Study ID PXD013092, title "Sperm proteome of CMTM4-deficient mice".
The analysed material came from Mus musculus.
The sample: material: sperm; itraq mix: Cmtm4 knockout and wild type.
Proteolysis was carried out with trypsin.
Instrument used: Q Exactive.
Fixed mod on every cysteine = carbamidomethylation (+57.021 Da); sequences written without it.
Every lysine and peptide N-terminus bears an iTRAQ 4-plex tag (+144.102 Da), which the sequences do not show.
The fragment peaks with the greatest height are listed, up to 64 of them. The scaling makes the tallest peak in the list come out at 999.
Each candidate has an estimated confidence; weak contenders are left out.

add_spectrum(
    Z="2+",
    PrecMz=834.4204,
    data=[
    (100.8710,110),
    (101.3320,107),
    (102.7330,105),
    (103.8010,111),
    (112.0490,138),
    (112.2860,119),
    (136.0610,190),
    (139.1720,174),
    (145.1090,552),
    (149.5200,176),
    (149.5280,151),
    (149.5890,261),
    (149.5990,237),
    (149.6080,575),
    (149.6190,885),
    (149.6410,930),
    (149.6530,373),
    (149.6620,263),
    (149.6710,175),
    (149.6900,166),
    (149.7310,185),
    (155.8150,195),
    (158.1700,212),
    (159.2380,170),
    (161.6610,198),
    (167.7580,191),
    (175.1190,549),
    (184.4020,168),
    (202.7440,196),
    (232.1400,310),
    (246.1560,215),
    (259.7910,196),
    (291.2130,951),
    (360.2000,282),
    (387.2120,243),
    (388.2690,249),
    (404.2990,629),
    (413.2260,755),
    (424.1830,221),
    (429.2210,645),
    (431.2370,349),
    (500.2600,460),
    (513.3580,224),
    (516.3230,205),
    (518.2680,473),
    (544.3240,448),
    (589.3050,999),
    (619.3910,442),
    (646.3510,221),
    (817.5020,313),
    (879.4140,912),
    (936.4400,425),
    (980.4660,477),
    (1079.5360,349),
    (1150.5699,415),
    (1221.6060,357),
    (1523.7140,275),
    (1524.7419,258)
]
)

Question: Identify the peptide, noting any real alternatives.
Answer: SQSAAVTPSSSTSSAR
Confidence in the match: 99%

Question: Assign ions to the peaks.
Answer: b5 at 589.3050, y9 at 879.4140, b3-H2O at 429.2210, tag ion at 145.1090, y1 at 175.1190, y10 at 980.4660, b4 at 518.2680, b4-H2O at 500.2600, y12 at 1150.5699, y13 at 1221.6060, y11 at 1079.5360, b1 at 232.1400, b2 at 360.2000, y2 at 246.1560